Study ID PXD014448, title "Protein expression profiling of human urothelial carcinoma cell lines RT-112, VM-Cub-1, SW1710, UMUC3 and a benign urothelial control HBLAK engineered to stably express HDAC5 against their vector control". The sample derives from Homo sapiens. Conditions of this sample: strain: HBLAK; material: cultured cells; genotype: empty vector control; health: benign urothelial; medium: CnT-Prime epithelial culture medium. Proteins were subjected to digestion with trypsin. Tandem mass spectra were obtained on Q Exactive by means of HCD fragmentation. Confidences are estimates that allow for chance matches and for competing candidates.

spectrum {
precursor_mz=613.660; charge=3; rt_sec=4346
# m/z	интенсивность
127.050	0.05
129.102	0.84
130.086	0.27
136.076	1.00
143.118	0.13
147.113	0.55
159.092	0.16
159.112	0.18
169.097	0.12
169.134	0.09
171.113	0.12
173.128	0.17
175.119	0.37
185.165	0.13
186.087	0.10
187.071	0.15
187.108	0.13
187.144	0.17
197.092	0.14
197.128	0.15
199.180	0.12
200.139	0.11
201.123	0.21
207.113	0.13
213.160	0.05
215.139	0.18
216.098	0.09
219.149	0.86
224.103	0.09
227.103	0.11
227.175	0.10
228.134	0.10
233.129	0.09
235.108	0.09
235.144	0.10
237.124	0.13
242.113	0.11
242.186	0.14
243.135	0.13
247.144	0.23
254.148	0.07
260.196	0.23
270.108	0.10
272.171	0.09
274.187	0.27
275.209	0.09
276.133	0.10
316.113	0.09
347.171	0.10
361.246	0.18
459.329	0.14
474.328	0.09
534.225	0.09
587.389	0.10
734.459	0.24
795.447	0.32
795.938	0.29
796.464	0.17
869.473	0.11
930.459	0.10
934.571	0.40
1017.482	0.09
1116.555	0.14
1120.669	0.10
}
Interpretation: (+57.02)-DPYTGQSVSLFQALKK 75%
Neutral mass: 1837.958 Da
Assignments: 147.113 = y(1), 275.209 = y(2), 459.329 = y(4), 587.389 = y(5), 734.459 = y(6), 934.571 = y(8), 1120.669 = y(10), 270.108 = b(2), 534.225 = b(4), 129.102 = y(1)-H2O, 130.086 = y(1)-NH3, 242.113 = a(2), 347.171 = int. FQA, 136.076 = Y immonium